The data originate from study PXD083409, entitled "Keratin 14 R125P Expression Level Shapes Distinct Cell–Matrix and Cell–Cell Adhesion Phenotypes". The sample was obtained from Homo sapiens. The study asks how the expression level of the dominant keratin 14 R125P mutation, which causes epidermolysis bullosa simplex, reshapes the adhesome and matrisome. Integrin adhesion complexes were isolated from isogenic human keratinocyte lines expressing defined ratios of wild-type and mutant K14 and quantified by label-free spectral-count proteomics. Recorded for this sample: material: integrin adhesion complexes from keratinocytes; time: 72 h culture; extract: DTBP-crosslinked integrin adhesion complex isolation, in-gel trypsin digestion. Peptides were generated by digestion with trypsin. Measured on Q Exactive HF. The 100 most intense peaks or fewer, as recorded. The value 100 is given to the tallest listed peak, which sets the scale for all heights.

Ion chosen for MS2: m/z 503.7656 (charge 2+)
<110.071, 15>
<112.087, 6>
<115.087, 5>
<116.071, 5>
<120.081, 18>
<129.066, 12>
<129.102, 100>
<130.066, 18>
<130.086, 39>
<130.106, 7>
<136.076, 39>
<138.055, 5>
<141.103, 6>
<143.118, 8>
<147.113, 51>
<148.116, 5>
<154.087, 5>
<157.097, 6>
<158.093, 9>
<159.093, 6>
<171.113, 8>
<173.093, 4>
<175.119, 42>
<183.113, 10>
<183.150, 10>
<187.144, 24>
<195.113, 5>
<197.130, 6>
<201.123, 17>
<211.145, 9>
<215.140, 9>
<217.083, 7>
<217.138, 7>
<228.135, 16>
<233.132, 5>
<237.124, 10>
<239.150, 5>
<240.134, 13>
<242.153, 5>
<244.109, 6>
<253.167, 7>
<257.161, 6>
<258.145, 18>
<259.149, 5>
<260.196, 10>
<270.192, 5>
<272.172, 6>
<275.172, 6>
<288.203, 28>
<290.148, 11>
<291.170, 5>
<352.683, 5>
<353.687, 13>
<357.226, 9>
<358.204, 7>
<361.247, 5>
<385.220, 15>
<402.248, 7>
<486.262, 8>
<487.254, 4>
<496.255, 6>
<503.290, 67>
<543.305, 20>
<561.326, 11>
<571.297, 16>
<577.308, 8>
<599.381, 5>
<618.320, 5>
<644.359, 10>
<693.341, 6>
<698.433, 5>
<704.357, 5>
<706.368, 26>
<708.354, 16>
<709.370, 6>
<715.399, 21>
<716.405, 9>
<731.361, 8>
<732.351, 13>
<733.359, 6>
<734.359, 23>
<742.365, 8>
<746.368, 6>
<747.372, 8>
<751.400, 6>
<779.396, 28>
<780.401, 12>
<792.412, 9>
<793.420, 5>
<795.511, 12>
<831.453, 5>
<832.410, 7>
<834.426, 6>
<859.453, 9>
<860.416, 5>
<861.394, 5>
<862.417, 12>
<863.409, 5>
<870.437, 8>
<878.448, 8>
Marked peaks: y(1)-H2O at 129.102 | y(1) at 147.113 | y(1)-NH3 at 130.086 | y(7) at 779.396 | y(7)-CH4SO at 715.399 | y(5)-H2O at 543.305 | b(3) at 228.135 | y(6) at 708.354 | b(2) at 129.066 | y(7) 13C at 780.401 | y(5) at 561.326 | y(2) at 260.196 | y(6)-CH4SO at 644.359 | y(7)-CH4SO 13C at 716.405 | y(8) at 878.448 | y(1)-H2O 13C at 130.106 | b(9) at 860.416 | y(3) at 361.247 | y(1) 13C at 148.116
Peptide call: GAVAM[+15.9949]AETLK
Match confidence: 0.99
Alternative assignments: none close
Calculated mass: 1005.5165 Da | Bonds covered: 7 of 9 | Organism: Homo sapiens | Residues the ladder does not order: G1-A2, A6-E7